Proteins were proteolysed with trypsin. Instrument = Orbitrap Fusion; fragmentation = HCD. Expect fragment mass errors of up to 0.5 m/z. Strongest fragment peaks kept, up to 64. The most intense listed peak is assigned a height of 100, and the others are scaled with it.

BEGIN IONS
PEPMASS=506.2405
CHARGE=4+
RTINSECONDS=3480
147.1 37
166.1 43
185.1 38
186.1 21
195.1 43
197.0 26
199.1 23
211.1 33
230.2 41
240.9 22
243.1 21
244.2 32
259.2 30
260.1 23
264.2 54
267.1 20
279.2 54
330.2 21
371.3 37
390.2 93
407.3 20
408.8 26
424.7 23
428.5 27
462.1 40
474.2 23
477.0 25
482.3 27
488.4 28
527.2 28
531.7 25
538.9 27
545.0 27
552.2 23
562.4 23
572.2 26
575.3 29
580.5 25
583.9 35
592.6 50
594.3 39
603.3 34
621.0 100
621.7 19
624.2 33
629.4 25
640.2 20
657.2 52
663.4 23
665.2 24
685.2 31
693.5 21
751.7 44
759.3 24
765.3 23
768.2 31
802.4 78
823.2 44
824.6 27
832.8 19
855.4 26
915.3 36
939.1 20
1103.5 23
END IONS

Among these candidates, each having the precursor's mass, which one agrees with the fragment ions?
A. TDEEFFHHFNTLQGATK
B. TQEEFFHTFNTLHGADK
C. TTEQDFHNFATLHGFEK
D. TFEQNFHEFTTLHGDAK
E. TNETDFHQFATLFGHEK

TQEEFFHTFNTLHGADK, labeled B. A count of matched b and y ions gives 3 for A, 18 for B, 4 for C, 11 for D and 3 for E.

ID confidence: 99%
Marked peaks: {"y1+": 147.1, "y4+": 390.2, "y5+": 527.2, "y5++": 264.2, "y6+": 640.2, "y7++": 371.3, "y8+": 855.4, "y8++": 428.5, "y10+": 1103.5, "y10++": 552.2, "y11++": 621.0, "y13++": 768.2, "y14++": 832.8, "b2+": 230.2, "b6-NH3+": 765.3, "b9-H2O++": 575.3}